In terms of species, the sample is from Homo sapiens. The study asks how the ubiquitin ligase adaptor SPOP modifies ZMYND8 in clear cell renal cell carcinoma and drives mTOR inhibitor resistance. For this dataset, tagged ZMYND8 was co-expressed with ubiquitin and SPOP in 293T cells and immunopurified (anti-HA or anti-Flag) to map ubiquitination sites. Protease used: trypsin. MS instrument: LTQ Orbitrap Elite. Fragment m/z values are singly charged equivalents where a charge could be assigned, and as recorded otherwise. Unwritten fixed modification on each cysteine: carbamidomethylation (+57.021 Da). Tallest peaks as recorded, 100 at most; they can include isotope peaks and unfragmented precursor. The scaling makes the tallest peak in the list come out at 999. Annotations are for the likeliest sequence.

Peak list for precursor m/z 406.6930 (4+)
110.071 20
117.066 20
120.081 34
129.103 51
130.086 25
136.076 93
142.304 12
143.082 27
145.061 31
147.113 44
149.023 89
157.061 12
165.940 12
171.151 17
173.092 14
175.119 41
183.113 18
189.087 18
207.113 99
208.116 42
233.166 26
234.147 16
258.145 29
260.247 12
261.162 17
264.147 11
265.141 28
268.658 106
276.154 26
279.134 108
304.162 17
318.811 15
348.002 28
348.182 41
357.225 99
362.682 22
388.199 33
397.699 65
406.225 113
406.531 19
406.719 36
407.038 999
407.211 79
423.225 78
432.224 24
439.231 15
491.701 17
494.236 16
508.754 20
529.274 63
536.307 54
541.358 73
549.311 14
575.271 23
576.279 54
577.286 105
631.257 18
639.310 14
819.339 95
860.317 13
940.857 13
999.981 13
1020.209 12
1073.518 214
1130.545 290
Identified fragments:
immonium H	110.07
immonium Y	136.08
y1	175.12
b2	189.09
y4++	265.14
y2	304.16
y3	432.22
b9++	491.70
y4	529.27
b8	819.34
Candidates, best first:
#1 TSGPHSHDYLPQER | 95%
Monoisotopic mass: 1622.7437 Da
Precursor mass error: -0.5 ppm
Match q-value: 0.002
Taxon: Homo sapiens
Precursor neutral mass: 1622.743 Da
Termini: one end was not made by the enzyme
Residues whose order the peaks leave open: T1-S2, G3-D8